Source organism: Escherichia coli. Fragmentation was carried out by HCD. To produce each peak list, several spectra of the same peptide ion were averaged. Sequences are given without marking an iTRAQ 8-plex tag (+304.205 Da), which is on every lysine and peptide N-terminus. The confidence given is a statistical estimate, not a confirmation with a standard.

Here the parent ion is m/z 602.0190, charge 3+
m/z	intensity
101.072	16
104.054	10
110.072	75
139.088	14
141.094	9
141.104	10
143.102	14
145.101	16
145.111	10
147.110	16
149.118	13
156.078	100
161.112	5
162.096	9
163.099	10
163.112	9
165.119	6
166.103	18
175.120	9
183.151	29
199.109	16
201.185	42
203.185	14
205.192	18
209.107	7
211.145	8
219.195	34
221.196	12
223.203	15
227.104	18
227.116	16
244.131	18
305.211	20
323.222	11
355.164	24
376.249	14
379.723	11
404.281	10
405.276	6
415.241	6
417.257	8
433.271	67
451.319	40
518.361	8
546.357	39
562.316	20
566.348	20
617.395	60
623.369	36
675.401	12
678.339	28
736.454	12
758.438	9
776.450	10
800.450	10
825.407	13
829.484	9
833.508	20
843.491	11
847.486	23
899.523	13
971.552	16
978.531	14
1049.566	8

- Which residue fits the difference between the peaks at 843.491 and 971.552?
  Subtraction gives 128.061, which matches the residue mass of glutamine (Q) (128.059).

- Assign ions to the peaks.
  imm. Q	101.072
cleaved tag	305.211
internal PEQ	355.164
a1	405.276
y5^2	417.257
b1	433.271
y1	451.319
a2	518.361
b2	546.357
y2	566.348
b3	617.395
y3	623.369
y4	736.454
y5	833.508
b5	843.491
b6	971.552

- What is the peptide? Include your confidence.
  QIAPEQPLGDK (0.99)

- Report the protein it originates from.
  Intermembrane phospholipid transport system binding protein MlaC (mlaC, P0ADV7), residues 118 to 128.